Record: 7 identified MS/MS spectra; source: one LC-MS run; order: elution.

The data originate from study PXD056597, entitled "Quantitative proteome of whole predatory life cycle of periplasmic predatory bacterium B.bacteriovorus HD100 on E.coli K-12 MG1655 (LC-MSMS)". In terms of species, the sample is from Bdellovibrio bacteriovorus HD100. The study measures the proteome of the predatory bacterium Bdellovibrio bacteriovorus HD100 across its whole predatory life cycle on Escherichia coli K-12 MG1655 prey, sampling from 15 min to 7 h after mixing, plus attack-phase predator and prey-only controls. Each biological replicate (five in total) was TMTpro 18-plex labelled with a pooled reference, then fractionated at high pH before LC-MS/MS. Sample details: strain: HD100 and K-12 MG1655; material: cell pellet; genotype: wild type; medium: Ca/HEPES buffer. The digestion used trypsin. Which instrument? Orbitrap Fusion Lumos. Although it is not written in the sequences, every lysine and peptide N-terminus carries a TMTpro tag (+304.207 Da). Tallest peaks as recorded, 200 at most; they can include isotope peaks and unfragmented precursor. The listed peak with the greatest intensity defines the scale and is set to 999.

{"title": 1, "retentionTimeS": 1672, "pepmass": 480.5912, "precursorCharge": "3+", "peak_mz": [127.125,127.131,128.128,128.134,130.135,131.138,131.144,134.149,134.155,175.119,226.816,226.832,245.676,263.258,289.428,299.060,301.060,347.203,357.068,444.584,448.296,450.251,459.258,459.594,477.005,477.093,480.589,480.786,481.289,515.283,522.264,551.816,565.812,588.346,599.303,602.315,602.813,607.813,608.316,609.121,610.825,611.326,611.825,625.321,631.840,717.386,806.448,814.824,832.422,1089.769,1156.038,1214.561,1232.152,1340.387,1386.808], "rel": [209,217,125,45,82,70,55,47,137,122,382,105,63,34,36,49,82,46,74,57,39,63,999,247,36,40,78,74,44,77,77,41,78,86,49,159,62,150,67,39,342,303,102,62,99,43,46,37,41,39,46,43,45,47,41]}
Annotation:
prec-CH4SO^3+	459.26
prec-CH4SO^3+ M+1	459.59
tag reporter	127.13
tag reporter	127.13
tag reporter	134.16
tag reporter	128.13
y1	175.12
y5	588.35
tag reporter	130.14
prec^3+	480.59
tag reporter	131.14
tag reporter	131.14
tag reporter	134.15
y3	347.20
tag reporter	128.13
y6	717.39
y7	832.42
Proposed sequence: M[Oxidation]RDELQTAR
Est. probability: 90%
Close rivals: none
Formula: C52[13C]7H103N17[15N]2O20S; Intensity explained: 45%; Backbone bonds with an ion: 5 of 8; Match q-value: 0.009; Observed mass: 1438.752 Da

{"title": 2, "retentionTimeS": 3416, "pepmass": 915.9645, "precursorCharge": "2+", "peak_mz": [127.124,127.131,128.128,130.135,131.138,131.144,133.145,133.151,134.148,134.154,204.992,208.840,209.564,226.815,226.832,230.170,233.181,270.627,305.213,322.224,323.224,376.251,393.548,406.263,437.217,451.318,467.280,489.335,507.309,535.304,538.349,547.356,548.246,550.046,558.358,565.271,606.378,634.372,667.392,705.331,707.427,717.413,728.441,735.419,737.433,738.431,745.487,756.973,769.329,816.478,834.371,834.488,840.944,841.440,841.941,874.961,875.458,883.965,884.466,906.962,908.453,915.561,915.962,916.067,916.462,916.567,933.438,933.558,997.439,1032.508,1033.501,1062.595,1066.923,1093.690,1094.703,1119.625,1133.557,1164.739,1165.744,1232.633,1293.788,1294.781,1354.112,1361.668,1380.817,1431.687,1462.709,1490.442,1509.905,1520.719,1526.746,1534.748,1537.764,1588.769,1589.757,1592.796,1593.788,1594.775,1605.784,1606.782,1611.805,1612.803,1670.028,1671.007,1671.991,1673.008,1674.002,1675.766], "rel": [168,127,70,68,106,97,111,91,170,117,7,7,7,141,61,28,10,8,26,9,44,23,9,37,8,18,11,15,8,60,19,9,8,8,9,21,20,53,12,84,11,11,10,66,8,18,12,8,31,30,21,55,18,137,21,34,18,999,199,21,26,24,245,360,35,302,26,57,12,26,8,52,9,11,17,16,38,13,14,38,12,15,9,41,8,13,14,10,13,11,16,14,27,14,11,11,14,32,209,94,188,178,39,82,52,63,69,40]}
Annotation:
prec-CH4SO^2+	883.97
prec^2+	915.96
prec-CH4SO^2+ M+1	884.47
tag reporter	134.15
tag reporter	127.12
tag reporter	127.13
tag reporter	134.15
tag reporter	133.15
tag reporter	131.14
tag reporter	131.14
tag reporter	133.15
y6-CH4SO	705.33
tag reporter	128.13
tag reporter	130.14
b4	735.42
b2	535.30
b6	933.56
b5	834.49
b3	634.37
b7	1062.60
y12-CH4SO	1361.67
y10-CH4SO	1133.56
y11-CH4SO	1232.63
b1	406.26
prec^2+ M+1	916.46
y6	769.33
b5-H2O	816.48
cleaved tag	305.21
y9-CH4SO	1032.51
y8-CH4SO	933.44
y7-CH4SO	834.37
y4	565.27
prec-H2O^2+	906.96
a3	606.38
b8	1119.63
y8	997.44
a4	707.43
b4-H2O	717.41
y3	437.22
y4-NH3	548.25
a2	507.31
Proposed sequence: TEVTVVEGM[Oxidation]QFDR
Est. probability: 99%
Close rivals: none
Formula: C72[13C]7H128N18[15N]2O27S; Intensity explained: 56%; Backbone bonds with an ion: 10 of 12; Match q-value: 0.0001; Observed mass: 1829.914 Da

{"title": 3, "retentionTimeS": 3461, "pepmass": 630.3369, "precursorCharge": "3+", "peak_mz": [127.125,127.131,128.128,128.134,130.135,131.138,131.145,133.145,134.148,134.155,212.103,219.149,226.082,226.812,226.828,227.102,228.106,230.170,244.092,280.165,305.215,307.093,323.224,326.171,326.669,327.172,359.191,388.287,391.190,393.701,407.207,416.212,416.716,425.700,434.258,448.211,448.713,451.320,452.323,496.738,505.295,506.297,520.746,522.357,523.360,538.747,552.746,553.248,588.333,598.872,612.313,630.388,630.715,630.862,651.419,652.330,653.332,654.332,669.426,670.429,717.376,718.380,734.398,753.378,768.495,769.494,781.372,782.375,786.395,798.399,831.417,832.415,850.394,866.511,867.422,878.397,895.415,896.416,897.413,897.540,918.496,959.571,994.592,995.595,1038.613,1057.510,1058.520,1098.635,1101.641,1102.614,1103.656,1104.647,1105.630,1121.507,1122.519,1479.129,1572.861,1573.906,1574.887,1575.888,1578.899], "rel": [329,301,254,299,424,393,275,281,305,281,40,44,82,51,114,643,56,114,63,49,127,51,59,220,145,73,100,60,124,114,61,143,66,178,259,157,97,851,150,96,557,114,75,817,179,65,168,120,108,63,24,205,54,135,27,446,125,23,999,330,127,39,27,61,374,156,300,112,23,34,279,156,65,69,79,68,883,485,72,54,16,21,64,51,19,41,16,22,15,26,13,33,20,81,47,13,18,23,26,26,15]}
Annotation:
y3	669.43
b5	895.42
y1	451.32
y2	522.36
internal-PE	227.10
b2	505.30
b5 M+1	896.42
b3	652.33
tag reporter	130.14
tag reporter	131.14
y4	768.50
y3 M+1	670.43
tag reporter	127.13
tag reporter	134.15
tag reporter	127.13
b4	781.37
tag reporter	128.13
tag reporter	133.15
tag reporter	134.16
b5-CH4SO	831.42
tag reporter	131.15
b1	434.26
tag reporter	128.13
internal-PEV	326.17
y2 M+1	523.36
y4 M+1	769.49
b5-CH4SO M+1	832.42
y1 M+1	452.32
cleaved tag	305.22
b4-CH4SO	717.38
b3 M+1	653.33
b2 M+1	506.30
b4 M+1	782.38
b3-CH4SO	588.33
internal-EN-H2O	226.08
b7	1121.51
a5	867.42
internal-PEV M+1	327.17
b5 M+2	897.41
b5-NH3	878.40
y6	994.59
internal-EN	244.09
a4	753.38
internal-PE M+1	228.11
y5	897.54
y6 M+1	995.60
b7 M+1	1122.52
b7-CH4SO	1057.51
internal-NP	212.10
b4-CH4SO M+1	718.38
y3-H2O	651.42
b3 M+2	654.33
b7-CH4SO M+1	1058.52
Proposed sequence: EAM[Oxidation]ENPEVFAK
Est. probability: 99%
Close rivals: none
Formula: C71[13C]14H135N15[15N]4O26S; Intensity explained: 80%; Backbone bonds with an ion: 10 of 10; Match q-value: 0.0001; Observed mass: 1887.989 Da

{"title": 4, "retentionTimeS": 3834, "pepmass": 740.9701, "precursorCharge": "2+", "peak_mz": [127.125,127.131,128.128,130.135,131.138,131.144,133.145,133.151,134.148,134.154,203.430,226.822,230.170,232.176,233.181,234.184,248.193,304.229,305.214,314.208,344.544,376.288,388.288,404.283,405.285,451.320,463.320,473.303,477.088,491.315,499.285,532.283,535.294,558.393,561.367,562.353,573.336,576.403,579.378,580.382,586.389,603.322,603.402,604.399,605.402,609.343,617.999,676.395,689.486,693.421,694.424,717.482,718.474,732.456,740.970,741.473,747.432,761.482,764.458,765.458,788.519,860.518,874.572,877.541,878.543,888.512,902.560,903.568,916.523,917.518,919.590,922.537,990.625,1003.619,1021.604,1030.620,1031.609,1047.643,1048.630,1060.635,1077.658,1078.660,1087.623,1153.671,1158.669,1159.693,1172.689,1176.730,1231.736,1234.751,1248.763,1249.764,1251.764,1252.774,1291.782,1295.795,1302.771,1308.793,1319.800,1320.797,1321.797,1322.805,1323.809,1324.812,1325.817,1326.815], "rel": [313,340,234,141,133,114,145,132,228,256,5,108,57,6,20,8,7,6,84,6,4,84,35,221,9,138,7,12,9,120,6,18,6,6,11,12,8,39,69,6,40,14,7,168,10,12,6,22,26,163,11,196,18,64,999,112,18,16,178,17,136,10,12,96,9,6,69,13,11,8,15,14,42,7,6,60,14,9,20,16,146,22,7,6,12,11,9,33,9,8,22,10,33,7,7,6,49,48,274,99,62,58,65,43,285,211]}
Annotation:
prec^2+	740.97
tag reporter	127.13
tag reporter	127.13
tag reporter	134.15
tag reporter	128.13
tag reporter	134.15
b1	404.28
b4	717.48
y4	764.46
b3	604.40
y3	693.42
y7	1077.66
tag reporter	133.15
tag reporter	130.14
y1	451.32
b5	788.52
tag reporter	131.14
tag reporter	133.15
b2	491.32
tag reporter	131.14
prec^2+ M+1	741.47
y5	877.54
cleaved tag	305.21
a1	376.29
b6	902.56
y2	579.38
prec-NH3^2+	732.46
b7	1030.62
y6	990.63
b3-H2O	586.39
a3	576.40
a4	689.49
y3-NH3	676.40
y7 M+1	1078.66
y4-NH3	747.43
y4 M+1	765.46
y7-NH3	1060.64
b6 M+1	903.57
a6	874.57
b2-H2O	473.30
y2-NH3	562.35
y3 M+1	694.42
y2-H2O	561.37
y5-NH3	860.52
b3 M+1	605.40
y5 M+1	878.54
b1 M+1	405.29
a2	463.32
y2 M+1	580.38
internal-SLL	314.21
Proposed sequence: VSLLANQK
Est. probability: 99%
Close rivals: none
Formula: C54[13C]14H119N13[15N]4O18; Intensity explained: 75%; Backbone bonds with an ion: 7 of 7; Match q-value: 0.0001; Observed mass: 1479.926 Da

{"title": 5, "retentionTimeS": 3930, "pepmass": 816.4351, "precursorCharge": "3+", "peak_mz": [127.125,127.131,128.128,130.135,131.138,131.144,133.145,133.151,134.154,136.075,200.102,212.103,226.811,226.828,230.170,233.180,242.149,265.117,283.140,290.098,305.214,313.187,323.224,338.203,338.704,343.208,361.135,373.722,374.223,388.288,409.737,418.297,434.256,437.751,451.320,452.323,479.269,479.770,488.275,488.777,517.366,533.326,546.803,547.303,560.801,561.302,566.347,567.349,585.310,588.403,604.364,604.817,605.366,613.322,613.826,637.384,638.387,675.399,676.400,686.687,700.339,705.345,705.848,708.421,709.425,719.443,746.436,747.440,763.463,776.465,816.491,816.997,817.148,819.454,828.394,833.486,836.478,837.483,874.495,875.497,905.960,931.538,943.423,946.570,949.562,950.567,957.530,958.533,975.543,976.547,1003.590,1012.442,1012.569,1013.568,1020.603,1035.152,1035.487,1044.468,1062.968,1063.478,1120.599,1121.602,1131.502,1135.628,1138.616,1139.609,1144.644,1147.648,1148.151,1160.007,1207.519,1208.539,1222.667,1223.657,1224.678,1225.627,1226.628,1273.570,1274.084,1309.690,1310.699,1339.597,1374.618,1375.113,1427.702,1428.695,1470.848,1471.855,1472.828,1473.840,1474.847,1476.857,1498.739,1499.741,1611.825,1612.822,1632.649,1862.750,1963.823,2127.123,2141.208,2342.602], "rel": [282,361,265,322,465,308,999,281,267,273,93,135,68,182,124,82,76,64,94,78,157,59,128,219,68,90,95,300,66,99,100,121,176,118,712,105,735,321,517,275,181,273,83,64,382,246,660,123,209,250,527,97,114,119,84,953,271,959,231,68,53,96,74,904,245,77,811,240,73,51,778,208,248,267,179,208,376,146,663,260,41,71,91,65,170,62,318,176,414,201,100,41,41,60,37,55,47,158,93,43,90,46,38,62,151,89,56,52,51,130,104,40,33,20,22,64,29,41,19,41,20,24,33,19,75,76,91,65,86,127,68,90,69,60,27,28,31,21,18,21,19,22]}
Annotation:
tag reporter	133.15
b4	675.40
y3	637.38
y4	708.42
b5	746.44
y1	451.32
b6	874.50
y2	566.35
b3	604.36
tag reporter	131.14
b7	975.54
y5	836.48
tag reporter	127.13
tag reporter	130.14
b7-H2O	957.53
tag reporter	131.14
tag reporter	127.13
tag reporter	133.15
b2	533.33
imm Y	136.08
y3 M+1	638.39
tag reporter	134.15
y5-NH3	819.45
tag reporter	128.13
b6 M+1	875.50
y4 M+1	709.43
b5 M+1	747.44
b4 M+1	676.40
b7 M+1	976.55
b1	434.26
b7-H2O M+1	958.53
y6	949.56
cleaved tag	305.21
b8	1138.62
y5 M+1	837.48
y2 M+1	567.35
b3 M+1	605.37
y1 M+1	452.32
y5-H2O^2+	409.74
internal-SSDA	361.14
internal-AQ	200.10
b8-H2O	1120.60
internal-SSD	290.10
b11 M+1	1428.70
internal-LQ	242.15
b11	1427.70
b12	1498.74
internal-TY	265.12
b9	1225.63
y8	1135.63
y6 M+1	950.57
b12 M+1	1499.74
internal-ALQ	313.19
b8-H2O M+1	1121.60
y10	1309.69
y7	1020.60
y9	1222.67
b9 M+1	1226.63
b13 M+1	1612.82
b13	1611.83
y10 M+1	1310.70
Proposed sequence: EVAAAQTYSSDALQAADK
Est. probability: 99%
Close rivals: none
Formula: C93[13C]14H173N23[15N]4O37; Intensity explained: 62%; Backbone bonds with an ion: 17 of 17; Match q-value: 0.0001; Observed mass: 2446.283 Da

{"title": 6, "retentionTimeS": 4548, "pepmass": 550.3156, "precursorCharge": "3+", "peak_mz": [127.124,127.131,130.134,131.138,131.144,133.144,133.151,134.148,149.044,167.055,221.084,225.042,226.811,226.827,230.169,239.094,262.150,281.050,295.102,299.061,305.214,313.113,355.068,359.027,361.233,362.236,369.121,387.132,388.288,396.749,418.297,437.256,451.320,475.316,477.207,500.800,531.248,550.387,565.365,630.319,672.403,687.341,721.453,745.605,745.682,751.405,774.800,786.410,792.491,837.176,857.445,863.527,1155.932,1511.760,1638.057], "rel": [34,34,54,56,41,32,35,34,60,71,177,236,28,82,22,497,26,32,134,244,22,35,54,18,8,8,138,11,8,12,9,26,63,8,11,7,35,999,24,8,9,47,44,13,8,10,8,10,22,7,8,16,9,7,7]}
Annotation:
tag reporter	131.14
tag reporter	130.13
y7	687.34
b4	721.45
tag reporter	131.14
tag reporter	133.15
y5	531.25
tag reporter	127.12
tag reporter	134.15
tag reporter	127.13
tag reporter	133.14
y2	262.15
b2	565.37
b5	792.49
cleaved tag	305.21
b6	863.53
y8	786.41
b1	418.30
y9	857.45
y6	630.32
Proposed sequence: LFVGAAVGVGPDSR
Est. probability: 90%
Close rivals: none
Formula: C68[13C]7H122N18[15N]2O21; Intensity explained: 16%; Backbone bonds with an ion: 9 of 13; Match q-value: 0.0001; Observed mass: 1647.925 Da

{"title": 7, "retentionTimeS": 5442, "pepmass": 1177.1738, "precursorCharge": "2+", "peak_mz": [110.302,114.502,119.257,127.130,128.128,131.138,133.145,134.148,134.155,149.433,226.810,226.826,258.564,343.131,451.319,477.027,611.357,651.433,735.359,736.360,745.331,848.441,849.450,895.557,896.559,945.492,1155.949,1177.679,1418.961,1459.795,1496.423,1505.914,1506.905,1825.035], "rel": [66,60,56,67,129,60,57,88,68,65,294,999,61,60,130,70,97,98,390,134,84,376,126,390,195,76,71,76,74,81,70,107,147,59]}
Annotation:
y5	895.56
b4	735.36
b5	848.44
y5 M+1	896.56
y11 M+1	1506.91
b4 M+1	736.36
y1	451.32
tag reporter	128.13
b5 M+1	849.45
y11	1505.91
y3	651.43
internal-PPLFGV	611.36
tag reporter	134.15
b6	945.49
tag reporter	134.16
tag reporter	127.13
tag reporter	131.14
tag reporter	133.15
Proposed sequence: NNSDLPPLFGVPFTVK
Est. probability: 90%
Close rivals: none
Formula: C98[13C]14H175N21[15N]4O29; Intensity explained: 55%; Backbone bonds with an ion: 6 of 15; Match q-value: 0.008; Observed mass: 2352.333 Da